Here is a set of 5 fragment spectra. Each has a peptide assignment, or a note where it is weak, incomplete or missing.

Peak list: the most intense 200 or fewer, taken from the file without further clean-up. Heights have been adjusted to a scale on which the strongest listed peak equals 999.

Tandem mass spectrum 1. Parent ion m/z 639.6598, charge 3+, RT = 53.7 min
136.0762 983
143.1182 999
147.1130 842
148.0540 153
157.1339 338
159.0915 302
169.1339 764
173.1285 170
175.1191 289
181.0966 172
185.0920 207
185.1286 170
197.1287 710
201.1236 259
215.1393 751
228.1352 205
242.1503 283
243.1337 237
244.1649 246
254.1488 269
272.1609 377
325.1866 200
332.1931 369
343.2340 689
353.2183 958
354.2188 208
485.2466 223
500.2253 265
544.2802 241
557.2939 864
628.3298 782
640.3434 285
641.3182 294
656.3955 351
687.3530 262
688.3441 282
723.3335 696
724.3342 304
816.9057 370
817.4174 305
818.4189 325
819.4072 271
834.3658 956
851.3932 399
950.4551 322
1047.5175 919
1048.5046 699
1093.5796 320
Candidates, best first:
1) (+57.02)-LTVADALEPVQFEDGQK (70%)
Ion assignments: 143.1182 (a1), 147.1130 (y1), 157.1339 (AL-CO internal), 169.1339 (PV-CO internal), 173.1285 (TV-CO internal), 185.1286 (AL internal), 197.1287 (PV internal), 201.1236 (TV internal), 215.1393 (LE-CO internal), 228.1352 (VQ internal), 243.1337 (LE internal), 244.1649 (a2), 254.1488 (b2-H2O), 272.1609 (b2), 325.1866 (PVQ internal), 332.1931 (y3), 343.2340 (a3), 353.2183 (b3-H2O), 354.2188 (b3-H2O M+1), 557.2939 (b5), 628.3298 (b6), 723.3335 (y6), 724.3342 (y6 M+1), 834.3658 (y7-NH3), 851.3932 (y7), 950.4551 (y8), 1047.5175 (y9)

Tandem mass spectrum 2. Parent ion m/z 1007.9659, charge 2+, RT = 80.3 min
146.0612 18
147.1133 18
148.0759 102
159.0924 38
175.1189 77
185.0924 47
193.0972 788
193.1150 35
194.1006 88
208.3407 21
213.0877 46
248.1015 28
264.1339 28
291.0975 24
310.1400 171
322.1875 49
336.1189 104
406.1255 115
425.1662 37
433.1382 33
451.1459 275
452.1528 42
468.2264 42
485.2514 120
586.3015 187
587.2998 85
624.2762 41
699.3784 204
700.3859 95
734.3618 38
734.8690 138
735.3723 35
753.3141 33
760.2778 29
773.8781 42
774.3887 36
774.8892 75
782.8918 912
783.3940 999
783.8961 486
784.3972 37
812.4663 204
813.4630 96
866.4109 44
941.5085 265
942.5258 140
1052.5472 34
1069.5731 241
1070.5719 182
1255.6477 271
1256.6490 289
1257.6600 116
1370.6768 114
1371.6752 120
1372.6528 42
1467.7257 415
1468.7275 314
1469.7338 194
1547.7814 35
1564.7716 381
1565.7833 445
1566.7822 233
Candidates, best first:
1) (+57.02)-YDDPPDWQEILTYFR (55%)
2) YD(+57.02)DPPDWQEILTYFR (15%)
Localization is not certain.
Ion assignments for the leading candidate: 159.0924 (imm(W)), 175.1189 (y1), 185.0924 (DP-CO internal), 193.0972 (a1), 194.1006 (a1 M+1), 213.0877 (DP internal), 310.1400 (DPP internal), 322.1875 (y2), 336.1189 (b2), 425.1662 (DDPP internal), 433.1382 (b3-H2O), 451.1459 (b3), 452.1528 (b3 M+1), 468.2264 (y3-NH3), 485.2514 (y3), 586.3015 (y4), 587.2998 (y4 M+1), 624.2762 (PPDWQ internal), 699.3784 (y5), 700.3859 (y5 M+1), 734.3618 (y11²⁺), 760.2778 (b6), 782.8918 (y12²⁺), 783.3940 (y12²⁺ M+1), 783.8961 (y12²⁺ M+2), 784.3972 (y12²⁺ M+3), 812.4663 (y6), 813.4630 (y6 M+1), 941.5085 (y7), 1052.5472 (y8-NH3), 1069.5731 (y8), 1070.5719 (y8 M+1), 1255.6477 (y9), 1256.6490 (y9 M+1), 1257.6600 (y9 M+2), 1370.6768 (y10), 1371.6752 (y10 M+1), 1467.7257 (y11), 1468.7275 (y11 M+1), 1469.7338 (y11 M+2), 1564.7716 (y12), 1565.7833 (y12 M+1), 1566.7822 (y12 M+2)

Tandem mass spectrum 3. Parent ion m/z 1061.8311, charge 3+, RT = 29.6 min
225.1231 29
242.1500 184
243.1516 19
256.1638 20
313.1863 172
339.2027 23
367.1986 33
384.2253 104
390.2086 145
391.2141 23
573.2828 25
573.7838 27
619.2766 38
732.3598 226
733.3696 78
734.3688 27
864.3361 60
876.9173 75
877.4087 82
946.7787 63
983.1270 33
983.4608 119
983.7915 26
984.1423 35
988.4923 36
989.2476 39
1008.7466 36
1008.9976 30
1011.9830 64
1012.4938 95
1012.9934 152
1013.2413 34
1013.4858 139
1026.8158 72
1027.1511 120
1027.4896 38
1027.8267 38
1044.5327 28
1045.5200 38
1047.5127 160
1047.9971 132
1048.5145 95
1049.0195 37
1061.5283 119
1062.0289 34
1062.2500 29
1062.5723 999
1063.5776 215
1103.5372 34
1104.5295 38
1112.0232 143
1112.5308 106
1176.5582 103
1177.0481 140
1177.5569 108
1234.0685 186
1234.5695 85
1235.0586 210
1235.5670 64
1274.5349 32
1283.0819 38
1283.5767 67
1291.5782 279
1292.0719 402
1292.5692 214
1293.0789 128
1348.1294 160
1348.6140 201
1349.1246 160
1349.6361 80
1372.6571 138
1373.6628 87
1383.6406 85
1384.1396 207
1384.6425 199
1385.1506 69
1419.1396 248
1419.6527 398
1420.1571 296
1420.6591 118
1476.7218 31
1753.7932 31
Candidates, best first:
1) LQAALDDEE(+57.02)AGGRPAMEPGNGSLDLGGDSAGR (10%)
2) LQAALDDE(+57.02)EAGGRPAMEPGNGSLDLGGDSAGR (10%)
3) LQAALD(+57.02)DEEAGGRPAMEPGNGSLDLGGDSAGR (10%)
4) LQAALDD(+57.02)EEAGGRPAMEPGNGSLDLGGDSAGR (10%)
Localization is not certain.
Ion assignments for the leading candidate: 225.1231 (b2-NH3), 242.1500 (b2), 243.1516 (b2 M+1), 256.1638 (AAL internal), 313.1863 (b3), 367.1986 (b4-NH3), 384.2253 (b4), 390.2086 (y4), 391.2141 (y4 M+1), 619.2766 (y7), 732.3598 (y8), 733.3696 (y8 M+1), 734.3688 (y8 M+2), 983.4608 (b19²⁺), 1047.5127 (y11), 1048.5145 (y11 M+1), 1104.5295 (y12), 1283.0819 (b25²⁺), 1283.5767 (b25²⁺ M+1), 1372.6571 (y15), 1373.6628 (y15 M+1), 1383.6406 (b13)

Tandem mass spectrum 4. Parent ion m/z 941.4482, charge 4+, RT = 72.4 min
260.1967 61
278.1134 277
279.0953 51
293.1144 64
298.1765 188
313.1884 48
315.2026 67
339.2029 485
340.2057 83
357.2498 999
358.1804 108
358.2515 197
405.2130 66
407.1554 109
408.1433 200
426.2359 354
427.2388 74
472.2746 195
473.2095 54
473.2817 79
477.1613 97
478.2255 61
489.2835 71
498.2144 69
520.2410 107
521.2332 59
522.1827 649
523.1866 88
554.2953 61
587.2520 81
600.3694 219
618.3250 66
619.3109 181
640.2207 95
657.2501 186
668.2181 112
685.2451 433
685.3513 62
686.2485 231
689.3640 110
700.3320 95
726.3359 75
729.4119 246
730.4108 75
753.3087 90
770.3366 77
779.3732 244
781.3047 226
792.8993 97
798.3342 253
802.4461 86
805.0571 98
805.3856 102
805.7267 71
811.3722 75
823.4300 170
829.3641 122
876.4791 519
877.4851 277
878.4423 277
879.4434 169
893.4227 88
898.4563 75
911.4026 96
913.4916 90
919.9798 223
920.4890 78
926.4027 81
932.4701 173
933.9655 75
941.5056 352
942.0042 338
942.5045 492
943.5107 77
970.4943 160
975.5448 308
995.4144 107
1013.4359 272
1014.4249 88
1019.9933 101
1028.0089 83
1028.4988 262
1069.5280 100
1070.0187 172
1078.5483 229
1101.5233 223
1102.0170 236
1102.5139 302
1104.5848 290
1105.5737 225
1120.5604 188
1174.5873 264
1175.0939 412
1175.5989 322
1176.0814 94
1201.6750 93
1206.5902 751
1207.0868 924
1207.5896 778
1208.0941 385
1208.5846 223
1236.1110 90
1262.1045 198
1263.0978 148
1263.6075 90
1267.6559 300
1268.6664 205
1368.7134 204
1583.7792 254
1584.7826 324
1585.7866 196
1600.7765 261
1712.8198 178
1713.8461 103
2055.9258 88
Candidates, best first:
1) (+57.02)-GYEDYLQSPLQPLM(+15.99)DNLESQTYEVFEKDPIK (70%)
Ion assignments: 260.1967 (y2), 278.1134 (b2), 279.0953 (DY internal), 293.1144 (YE internal), 298.1765 (SPL internal), 339.2029 (PLQ internal), 340.2057 (PLQ internal M+1), 357.2498 (y3), 358.1804 (PLM(+15.99) internal), 358.2515 (y3 M+1), 405.2130 (YLQ internal), 407.1554 (b3), 426.2359 (LQSP internal), 427.2388 (LQSP internal M+1), 472.2746 (y4), 473.2095 (PLM(+15.99)D internal), 473.2817 (y4 M+1), 520.2410 (DYLQ internal), 522.1827 (b4), 523.1866 (b4 M+1), 587.2520 (PLM(+15.99)DN internal), 600.3694 (y5), 657.2501 (a5), 685.2451 (b5), 686.2485 (b5 M+1), 700.3320 (PLM(+15.99)DNL internal), 729.4119 (y6), 730.4108 (y6 M+1), 770.3366 (a6), 798.3342 (b6), 876.4791 (y7), 877.4851 (y7 M+1), 926.4027 (b7), 970.4943 (y16²⁺), 975.5448 (y8), 995.4144 (b8-H2O), 1013.4359 (b8), 1028.0089 (y17²⁺), 1101.5233 (y18²⁺), 1102.0170 (y18²⁺ M+1), 1102.5139 (y18²⁺ M+2), 1104.5848 (y9), 1174.5873 (y20-CH4SO²⁺), 1175.0939 (y20-CH4SO²⁺ M+1), 1175.5989 (y20-CH4SO²⁺ M+2), 1206.5902 (y20²⁺), 1207.0868 (y20²⁺ M+1), 1207.5896 (y20²⁺ M+2), 1208.0941 (y20²⁺ M+3), 1262.1045 (y21-NH3²⁺), 1267.6559 (y10), 1268.6664 (y10 M+1), 1368.7134 (y11), 1583.7792 (y13), 1584.7826 (y13 M+1), 1585.7866 (y13 M+2), 1712.8198 (y14)

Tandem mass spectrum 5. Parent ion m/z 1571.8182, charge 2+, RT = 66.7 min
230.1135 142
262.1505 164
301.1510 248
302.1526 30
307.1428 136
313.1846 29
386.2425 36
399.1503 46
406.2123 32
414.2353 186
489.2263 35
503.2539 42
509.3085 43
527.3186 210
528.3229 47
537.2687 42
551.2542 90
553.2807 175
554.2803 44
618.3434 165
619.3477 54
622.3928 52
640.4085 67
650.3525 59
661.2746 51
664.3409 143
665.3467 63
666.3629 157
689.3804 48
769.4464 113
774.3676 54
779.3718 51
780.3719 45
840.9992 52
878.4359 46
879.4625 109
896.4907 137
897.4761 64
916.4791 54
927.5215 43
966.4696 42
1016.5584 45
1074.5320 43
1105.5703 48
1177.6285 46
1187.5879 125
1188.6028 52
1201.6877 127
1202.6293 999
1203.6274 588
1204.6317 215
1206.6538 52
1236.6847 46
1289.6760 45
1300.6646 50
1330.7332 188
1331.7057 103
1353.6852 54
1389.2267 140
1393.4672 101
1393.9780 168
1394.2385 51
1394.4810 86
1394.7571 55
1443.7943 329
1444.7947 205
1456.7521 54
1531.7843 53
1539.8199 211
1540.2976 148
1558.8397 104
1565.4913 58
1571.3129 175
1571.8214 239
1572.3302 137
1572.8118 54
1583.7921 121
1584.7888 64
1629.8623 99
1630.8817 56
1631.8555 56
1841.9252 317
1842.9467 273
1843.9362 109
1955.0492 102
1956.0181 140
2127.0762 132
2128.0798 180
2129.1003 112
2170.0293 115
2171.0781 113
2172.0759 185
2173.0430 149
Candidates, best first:
1) TQAILLEM(+15.99)VGDLPDADIKPPENVLFVC(+57.02)K isolated at M+1 (99%)
Protein: Peptidyl-prolyl cis-trans isomerase-like 4 (PPIL4, Q8WUA2); Position in protein: 219-246; Order not shown by the fragments: T1-Q2, G10-D11, P13-D14, P20-E21, N22-V23, C27-K28
Ion assignments: 230.1135 (b2), 301.1510 (b3), 302.1526 (b3 M+1), 307.1428 (y2), 313.1846 (QAI internal), 386.2425 (a4), 399.1503 (PDAD internal), 406.2123 (y3), 414.2353 (b4), 503.2539 (LLEM(+15.99) internal), 509.3085 (b5-H2O), 527.3186 (b5), 528.3229 (b5 M+1), 537.2687 (PPENV internal), 553.2807 (y4), 554.2803 (y4 M+1), 622.3928 (b6-H2O), 640.4085 (b6), 650.3525 (PPENVL internal), 666.3629 (y5), 769.4464 (b7), 879.4625 (y7), 916.4791 (b8), 1105.5703 (y9), 1187.5879 (b11), 1202.6293 (y10), 1203.6274 (y10 M+1), 1204.6317 (y10 M+2), 1236.6847 (b12-CH4SO), 1300.6646 (b12), 1330.7332 (y11), 1443.7943 (y12), 1444.7947 (y12 M+1), 1456.7521 (y26²⁺), 1558.8397 (y13), 1571.3129 (parent²⁺), 1571.8214 (parent²⁺ M+1), 1572.3302 (parent²⁺ M+2), 1583.7921 (b15), 1584.7888 (b15 M+1), 1629.8623 (y14), 1841.9252 (y16), 1955.0492 (y17), 2127.0762 (y19), 2128.0798 (y19 M+1), 2129.1003 (y19 M+2)

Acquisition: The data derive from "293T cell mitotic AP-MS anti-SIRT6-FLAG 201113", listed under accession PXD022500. This sample is of Homo sapiens origin. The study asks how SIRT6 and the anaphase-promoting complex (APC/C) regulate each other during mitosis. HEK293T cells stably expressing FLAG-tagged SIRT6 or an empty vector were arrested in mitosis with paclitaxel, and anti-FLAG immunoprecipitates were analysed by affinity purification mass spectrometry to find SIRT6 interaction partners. Paclitaxel-arrested 293T cells lysed, anti-FLAG immunoprecipitation, SDS-PAGE, in-gel tryptic digestion; nano-LC C18 120 min gradient, Q Exactive HF-X DDA, ion trap CID MS/MS; Sequest HT/Proteome Discoverer and SAINT scoring. Protein cleavage by trypsin. The method of fragmentation was HCD.